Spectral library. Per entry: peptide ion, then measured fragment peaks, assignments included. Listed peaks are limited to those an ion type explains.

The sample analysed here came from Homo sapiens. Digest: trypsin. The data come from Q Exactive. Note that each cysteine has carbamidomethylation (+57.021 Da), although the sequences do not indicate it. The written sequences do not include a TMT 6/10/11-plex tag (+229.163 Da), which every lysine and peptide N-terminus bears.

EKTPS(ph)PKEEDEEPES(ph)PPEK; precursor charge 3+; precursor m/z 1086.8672
227.102 (rel. int. 42) internal EP
230.169 (rel. int. 1000) cleaved tag
324.153 (rel. int. 42) internal PPE
331.217 (rel. int. 65) a1
350.214 (rel. int. 34) y4²⁺
359.211 (rel. int. 80) b1
376.275 (rel. int. 327) y1
400.258 (rel. int. 36) b3-H2O²⁺
487.307 (rel. int. 49) y2-H2O
505.317 (rel. int. 82) y2
602.369 (rel. int. 370) y3
681.414 (rel. int. 37) y4-H2O
688.474 (rel. int. 71) a2
699.421 (rel. int. 990) y4
716.468 (rel. int. 103) b2
719.452 (rel. int. 52) b7-H3PO4²⁺
768.440 (rel. int. 95) b7²⁺
783.970 (rel. int. 40) b8-H3PO4²⁺
789.517 (rel. int. 38) a3
799.505 (rel. int. 681) b3-H2O
817.513 (rel. int. 77) b3
828.424 (rel. int. 91) internal PKEED
906.008 (rel. int. 123) b10-H3PO4²⁺
970.526 (rel. int. 36) b11-H3PO4²⁺
983.589 (rel. int. 124) b5-H3PO4
994.536 (rel. int. 88) y7-H3PO4
1035.047 (rel. int. 82) b12-H3PO4²⁺
1040.523 (rel. int. 44) y14-H3PO4²⁺
1252.617 (rel. int. 59) y9-H3PO4
How sure: 98%